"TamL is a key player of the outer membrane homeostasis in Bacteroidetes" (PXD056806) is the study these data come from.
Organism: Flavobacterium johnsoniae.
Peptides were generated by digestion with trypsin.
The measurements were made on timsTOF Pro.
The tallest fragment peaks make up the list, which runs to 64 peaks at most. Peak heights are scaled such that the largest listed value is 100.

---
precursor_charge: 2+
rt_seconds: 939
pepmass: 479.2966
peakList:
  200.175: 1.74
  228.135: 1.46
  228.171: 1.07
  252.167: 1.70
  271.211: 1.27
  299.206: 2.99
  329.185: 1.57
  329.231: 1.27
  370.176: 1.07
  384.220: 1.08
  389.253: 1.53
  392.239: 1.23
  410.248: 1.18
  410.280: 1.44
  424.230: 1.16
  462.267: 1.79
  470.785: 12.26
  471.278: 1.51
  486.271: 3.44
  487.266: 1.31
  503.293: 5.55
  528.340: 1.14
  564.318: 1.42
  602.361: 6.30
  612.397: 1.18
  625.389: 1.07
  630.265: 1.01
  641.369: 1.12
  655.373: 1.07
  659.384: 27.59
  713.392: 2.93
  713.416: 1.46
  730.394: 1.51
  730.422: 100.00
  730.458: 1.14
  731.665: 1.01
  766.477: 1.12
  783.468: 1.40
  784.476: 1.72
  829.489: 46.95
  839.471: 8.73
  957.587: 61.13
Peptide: KVANKELR
Confidence in the match: 0.90
Precursor mass error: +2.0 ppm | Bonds covered: 4 of 7
Fragment ions: y5 659.38 | y6 730.42 | y7 829.49 | b2 228.17 | b3 299.21 | b7 783.47 | b7 2+ 392.24 | y5-H2O 641.37 | y6-NH3 713.39 | a2 200.18 | a3 271.21 | parent-NH3 2+ 470.79 | parent 957.59